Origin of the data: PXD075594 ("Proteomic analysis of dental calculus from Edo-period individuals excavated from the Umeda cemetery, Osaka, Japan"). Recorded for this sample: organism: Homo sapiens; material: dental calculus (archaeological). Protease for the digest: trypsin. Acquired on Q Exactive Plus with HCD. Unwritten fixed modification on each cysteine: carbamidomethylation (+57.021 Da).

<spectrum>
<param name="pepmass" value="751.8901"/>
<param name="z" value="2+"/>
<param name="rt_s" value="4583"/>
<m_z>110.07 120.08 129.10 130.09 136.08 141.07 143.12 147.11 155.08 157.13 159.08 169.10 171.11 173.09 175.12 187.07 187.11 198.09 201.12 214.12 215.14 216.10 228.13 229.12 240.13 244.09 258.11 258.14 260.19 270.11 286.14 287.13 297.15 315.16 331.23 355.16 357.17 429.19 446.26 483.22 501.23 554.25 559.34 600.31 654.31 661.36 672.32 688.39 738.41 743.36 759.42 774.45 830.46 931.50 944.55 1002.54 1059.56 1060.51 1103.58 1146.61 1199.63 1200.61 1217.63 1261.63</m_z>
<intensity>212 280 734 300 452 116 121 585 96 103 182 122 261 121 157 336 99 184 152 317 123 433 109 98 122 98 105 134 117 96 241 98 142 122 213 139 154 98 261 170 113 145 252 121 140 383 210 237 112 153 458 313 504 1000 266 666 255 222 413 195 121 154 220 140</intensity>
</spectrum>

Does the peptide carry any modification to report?
Yes. Modification(s): deamidation on N4.

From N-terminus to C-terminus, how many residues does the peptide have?
Length: 15 residues.

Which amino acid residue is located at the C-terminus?
R, arginine.

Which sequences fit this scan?
IGAN(deam)SDGLLGQSTIR, 99%

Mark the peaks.
143.12 a2 | 171.11 b2 | 175.12 y1 | 357.17 b4 | 661.36 y6 | 743.36 precursor-NH3^2+ | 774.45 y7 | 944.55 y9 | 1059.56 y10 | 1146.61 y11 | 1261.63 y12